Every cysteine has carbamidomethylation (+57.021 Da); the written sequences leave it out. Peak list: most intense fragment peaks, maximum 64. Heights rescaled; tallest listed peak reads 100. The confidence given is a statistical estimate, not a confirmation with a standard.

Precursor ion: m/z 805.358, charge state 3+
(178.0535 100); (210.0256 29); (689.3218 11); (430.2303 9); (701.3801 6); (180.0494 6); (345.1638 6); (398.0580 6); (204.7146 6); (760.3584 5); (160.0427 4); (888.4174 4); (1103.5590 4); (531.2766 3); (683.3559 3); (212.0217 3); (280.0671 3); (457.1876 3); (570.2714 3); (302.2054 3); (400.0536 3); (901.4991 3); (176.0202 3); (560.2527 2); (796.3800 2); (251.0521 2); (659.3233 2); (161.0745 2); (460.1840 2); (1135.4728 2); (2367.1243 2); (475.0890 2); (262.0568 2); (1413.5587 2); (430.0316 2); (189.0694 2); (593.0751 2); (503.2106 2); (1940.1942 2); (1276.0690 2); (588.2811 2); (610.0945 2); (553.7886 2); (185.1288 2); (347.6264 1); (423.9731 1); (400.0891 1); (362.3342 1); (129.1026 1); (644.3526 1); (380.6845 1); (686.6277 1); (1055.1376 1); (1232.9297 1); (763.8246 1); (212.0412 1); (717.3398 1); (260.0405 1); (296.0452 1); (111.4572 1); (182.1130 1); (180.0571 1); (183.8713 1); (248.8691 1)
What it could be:
1. LASGEEFCSGSSSNLQAPGGSSER	90%
Modifications: only the fixed ones; Calculated monoisotopic mass: 2413.0452 Da; Matched intensity: 11%; Backbone bonds with an ion: 6 of 23; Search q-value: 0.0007; Precursor neutral mass: 2413.052 Da; Order not fixed by the main ion series: L1-A2, S3-S9, G10-N14, P18-R24
Labelled peaks: {"185.1288": "b2", "345.1638": "y7 2+", "380.6845": "y8 2+", "689.3218": "y7", "717.3398": "y15 2+", "760.3584": "y8", "888.4174": "y9", "1413.5587": "b14"}

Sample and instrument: Species sampled: Homo sapiens. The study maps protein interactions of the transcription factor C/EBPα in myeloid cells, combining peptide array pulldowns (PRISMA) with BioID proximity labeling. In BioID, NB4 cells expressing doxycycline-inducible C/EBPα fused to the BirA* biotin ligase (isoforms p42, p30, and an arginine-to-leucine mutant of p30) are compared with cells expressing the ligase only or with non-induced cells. The sample: strain: NB4; material: cells; extract: neutravidin pulldown of biotinylated proteins; method: BioID, label-free DDA, Q Exactive HF-X. The enzyme used for digestion was trypsin. These are HCD spectra.